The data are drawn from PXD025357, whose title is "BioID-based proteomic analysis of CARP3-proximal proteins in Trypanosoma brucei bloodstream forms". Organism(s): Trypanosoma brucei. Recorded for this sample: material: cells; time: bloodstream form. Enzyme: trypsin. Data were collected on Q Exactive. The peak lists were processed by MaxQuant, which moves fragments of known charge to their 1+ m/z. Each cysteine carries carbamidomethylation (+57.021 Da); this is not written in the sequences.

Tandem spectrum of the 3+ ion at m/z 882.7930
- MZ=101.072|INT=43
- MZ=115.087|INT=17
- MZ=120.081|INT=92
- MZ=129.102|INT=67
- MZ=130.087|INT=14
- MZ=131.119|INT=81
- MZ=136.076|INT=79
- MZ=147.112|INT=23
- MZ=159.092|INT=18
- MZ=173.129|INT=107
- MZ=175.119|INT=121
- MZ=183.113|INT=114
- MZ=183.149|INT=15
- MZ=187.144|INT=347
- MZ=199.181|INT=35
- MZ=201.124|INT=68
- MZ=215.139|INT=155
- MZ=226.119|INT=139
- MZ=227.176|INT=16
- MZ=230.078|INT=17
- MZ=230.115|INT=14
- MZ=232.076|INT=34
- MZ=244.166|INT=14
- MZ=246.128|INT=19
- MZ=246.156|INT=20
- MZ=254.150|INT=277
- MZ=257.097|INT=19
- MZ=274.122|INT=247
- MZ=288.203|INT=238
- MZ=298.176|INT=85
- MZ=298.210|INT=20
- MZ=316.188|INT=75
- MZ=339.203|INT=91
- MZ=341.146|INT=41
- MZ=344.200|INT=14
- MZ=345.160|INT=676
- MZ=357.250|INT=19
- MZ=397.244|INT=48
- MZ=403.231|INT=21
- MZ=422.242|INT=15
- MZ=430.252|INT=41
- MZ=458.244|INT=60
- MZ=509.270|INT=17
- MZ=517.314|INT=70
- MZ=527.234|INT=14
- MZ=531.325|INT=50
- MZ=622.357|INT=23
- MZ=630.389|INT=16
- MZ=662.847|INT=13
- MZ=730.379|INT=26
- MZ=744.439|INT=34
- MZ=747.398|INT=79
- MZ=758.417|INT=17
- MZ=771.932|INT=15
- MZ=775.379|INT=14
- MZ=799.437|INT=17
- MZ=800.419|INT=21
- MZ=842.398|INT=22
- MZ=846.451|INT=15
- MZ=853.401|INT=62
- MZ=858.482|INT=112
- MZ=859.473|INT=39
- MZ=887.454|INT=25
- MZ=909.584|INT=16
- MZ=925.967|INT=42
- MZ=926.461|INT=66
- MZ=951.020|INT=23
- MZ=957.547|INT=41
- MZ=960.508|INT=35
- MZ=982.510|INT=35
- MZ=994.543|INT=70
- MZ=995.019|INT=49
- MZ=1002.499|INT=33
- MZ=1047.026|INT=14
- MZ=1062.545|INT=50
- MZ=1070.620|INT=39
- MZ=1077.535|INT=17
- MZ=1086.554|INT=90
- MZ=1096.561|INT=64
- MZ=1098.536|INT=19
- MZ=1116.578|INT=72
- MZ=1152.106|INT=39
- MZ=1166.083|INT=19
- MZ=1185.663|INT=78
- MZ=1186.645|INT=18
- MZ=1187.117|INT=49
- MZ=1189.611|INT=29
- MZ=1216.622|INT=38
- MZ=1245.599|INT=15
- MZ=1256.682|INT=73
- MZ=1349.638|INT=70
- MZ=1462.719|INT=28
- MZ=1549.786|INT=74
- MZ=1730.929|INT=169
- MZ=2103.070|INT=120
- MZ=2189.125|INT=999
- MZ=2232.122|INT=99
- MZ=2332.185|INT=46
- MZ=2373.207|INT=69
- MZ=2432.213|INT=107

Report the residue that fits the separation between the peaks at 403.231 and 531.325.
The interval measures 128.094 and matches lysine (K), residue mass 128.095.

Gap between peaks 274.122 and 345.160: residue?
It works out to 71.038, which fits alanine (A) (residue mass 71.037).

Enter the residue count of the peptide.
Number of residues: 23.

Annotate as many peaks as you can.
ion	m/z
imm. Q	101.072
int SL-CO	173.129
y1	175.119
int SL-H2O	183.113
int LT-CO	187.144
int SL	201.124
int LT	215.139
int PQ	226.119
int QT	230.115
int CA	232.076
a2	246.128
b2	274.122
y2	288.203
int LPQ	339.203
b3	345.160
y3	403.231
b4	458.244
y4	531.325
y6-NH3	730.379
y6	747.398
y13^2+	775.379
y16^2+	925.967
y16^2+ iso1	926.461
y8	960.508
y17^2+	982.510
y19-NH3^2+	1086.554
y21^2+	1187.117
y10	1189.611
y11	1349.638
y12	1462.719
y13	1549.786
y19	2189.125

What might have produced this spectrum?
ICALPQLTSLSLCQTNVTDKDLR
Est. probability: 99%

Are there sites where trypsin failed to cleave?
missed=1; after K20.

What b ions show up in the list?
b2, b3 and b4.

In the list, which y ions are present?
y1, y2, y3, y4, y6, y8, y10, y11, y12, y13, y16, y17, y19 and y21.